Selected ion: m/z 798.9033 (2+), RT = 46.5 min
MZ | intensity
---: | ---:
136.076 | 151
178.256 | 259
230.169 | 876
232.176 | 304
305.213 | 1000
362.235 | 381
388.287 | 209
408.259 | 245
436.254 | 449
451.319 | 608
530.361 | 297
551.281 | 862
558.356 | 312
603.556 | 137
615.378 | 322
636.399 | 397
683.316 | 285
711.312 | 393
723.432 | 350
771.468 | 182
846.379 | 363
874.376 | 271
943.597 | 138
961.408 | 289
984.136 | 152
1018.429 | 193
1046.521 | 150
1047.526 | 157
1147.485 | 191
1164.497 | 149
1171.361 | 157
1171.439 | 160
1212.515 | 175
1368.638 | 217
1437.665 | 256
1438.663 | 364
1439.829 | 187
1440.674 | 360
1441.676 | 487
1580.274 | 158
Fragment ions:
ion	m/z
y_1	451.32
y_3	636.40
y_4	723.43
y_6	1046.52
b_1	436.25
b_2	551.28
b_3	711.31
b_4	874.38
b_5	961.41
b_6	1018.43
a_1	408.26
a_3	683.32
a_4	846.38
Imm-Y	136.08
intact tag	305.21
y_6 iso1	1047.53
Peptide: (+304.21)-MDC(+57.02)YSGQK(+304.21)
Confidence in the match: 99%
Theoretical neutral mass: 1595.7933 Da
Protein: Latent-transforming growth factor beta-binding protein 2 (LTBP2, Q14767)
Protein positions: 1411-1418
Species: Homo sapiens

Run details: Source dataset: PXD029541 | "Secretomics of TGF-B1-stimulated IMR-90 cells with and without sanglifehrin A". The material is from Homo sapiens. Recorded for this sample: strain: IMR-90; material: lung fibroblast culture supernatant (secretome); method: TMT multiplexed, Orbitrap Fusion Lumos; extract: tryptic peptides. Peptides were produced with trypsin as the protease.